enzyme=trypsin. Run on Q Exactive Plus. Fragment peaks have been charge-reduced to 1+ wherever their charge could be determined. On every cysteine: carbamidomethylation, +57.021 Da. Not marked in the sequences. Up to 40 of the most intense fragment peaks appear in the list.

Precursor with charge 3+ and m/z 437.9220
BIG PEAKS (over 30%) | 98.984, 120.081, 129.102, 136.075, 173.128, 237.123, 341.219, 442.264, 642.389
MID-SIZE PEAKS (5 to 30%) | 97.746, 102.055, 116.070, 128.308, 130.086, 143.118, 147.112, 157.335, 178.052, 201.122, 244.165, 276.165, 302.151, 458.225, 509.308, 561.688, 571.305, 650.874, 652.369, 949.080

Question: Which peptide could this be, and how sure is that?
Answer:
#1 DDKVLVTVTPPK (0.99)

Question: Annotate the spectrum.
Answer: y1 = 147.112, y2 = 244.165, y3 = 341.219, y4 = 442.264, y6 = 642.389, b4 = 458.225, b5 = 571.305, y1-18 = 129.102, y1-17 = 130.086, b6-18 = 652.369, internal VT-28 = 173.128, internal VT = 201.122

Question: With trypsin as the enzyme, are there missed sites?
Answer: It contains 1, located after K3.

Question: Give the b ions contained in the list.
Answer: b4 and b5.

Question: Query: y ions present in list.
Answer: y1, y2, y3, y4 and y6.

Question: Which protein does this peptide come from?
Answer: Peptidase M61 (BKM63_12700, A0A1J7CIJ7), residues 41 to 52 (other genes whose proteins hold it: 1).